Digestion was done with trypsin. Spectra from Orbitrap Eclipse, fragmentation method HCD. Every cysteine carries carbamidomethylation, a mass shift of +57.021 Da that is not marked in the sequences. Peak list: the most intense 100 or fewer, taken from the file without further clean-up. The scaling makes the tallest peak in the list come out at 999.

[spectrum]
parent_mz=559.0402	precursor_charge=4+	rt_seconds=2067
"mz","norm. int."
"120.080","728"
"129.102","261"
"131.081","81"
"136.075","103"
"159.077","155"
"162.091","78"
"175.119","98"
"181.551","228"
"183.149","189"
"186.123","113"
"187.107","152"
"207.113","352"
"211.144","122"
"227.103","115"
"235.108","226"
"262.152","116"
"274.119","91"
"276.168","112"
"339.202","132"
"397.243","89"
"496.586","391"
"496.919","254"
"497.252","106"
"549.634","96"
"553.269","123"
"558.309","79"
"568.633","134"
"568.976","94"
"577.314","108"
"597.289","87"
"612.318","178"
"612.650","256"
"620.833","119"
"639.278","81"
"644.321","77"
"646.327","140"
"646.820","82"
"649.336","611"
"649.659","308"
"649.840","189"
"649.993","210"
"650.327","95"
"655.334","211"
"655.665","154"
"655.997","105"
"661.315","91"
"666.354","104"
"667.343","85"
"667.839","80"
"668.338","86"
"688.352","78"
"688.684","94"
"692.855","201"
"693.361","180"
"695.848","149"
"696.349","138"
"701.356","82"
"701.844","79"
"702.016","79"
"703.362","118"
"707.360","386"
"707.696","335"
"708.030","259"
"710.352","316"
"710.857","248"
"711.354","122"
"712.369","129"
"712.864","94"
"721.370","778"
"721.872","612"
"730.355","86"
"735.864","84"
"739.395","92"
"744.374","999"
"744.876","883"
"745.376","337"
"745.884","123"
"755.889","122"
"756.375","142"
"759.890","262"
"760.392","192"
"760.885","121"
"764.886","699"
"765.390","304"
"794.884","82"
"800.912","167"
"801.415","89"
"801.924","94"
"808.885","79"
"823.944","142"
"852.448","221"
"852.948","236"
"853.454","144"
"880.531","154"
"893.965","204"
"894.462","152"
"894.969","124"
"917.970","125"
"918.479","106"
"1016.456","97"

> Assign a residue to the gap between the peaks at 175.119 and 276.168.
Measured gap 101.049 versus residue mass 101.048: a match to threonine (T).

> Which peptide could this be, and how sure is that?
LGVEMGKVQVYQEPNRETR
Probability: 0.99

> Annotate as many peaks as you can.
136.075: Y immonium | 175.119: y1 | 276.168: y2 | 549.634: y13^3 | 568.633: y14^3 | 612.318: y15^3 | 612.650: y15^3 M+1 | 646.327: y10^2 | 655.334: y16^3 | 655.665: y16^3 M+1 | 655.997: y16^3 M+2 | 688.352: y17^3 | 688.684: y17^3 M+1 | 701.356: y11-H2O^2 | 701.844: y11-NH3^2 | 707.360: y18^3 | 707.696: y18^3 M+1 | 708.030: y18^3 M+2 | 710.352: y11^2 | 710.857: y11^2 M+1 | 711.354: y11^2 M+2 | 759.890: y12^2 | 760.392: y12^2 M+1 | 823.944: y13^2 | 852.448: y14^2 | 852.948: y14^2 M+1 | 853.454: y14^2 M+2 | 917.970: y15^2 | 918.479: y15^2 M+1

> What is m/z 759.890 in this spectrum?
The peak at m/z 759.890 is y12^2: the last 12 residues (VQVYQEPNRETR), charge 2+.

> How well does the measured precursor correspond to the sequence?
Theoretical m/z 559.0403; mass error -0.2 ppm.

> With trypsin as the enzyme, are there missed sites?
Missed after K7 and R16; count 2.